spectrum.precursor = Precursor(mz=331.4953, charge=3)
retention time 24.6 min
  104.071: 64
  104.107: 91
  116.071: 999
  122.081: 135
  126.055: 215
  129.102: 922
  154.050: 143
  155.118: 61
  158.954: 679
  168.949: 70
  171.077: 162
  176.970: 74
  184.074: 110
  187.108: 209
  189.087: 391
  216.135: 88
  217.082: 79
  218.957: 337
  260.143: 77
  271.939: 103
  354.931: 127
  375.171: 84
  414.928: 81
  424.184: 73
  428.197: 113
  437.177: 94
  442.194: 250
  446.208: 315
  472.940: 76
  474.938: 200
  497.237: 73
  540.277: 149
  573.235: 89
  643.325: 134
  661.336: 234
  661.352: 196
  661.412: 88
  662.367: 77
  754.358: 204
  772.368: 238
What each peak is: y1 at 116.071, y2 at 187.108, a2 at 189.087, b2 at 217.082, KDM internal at 375.171, DMKA internal at 446.208
Peptide candidates:
- SESKDMKAP - low

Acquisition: The sample is from Homo sapiens. The sample: strain: HCT116; material: colon cancer cells. Protease: none. The spectra were recorded on Orbitrap Fusion Lumos.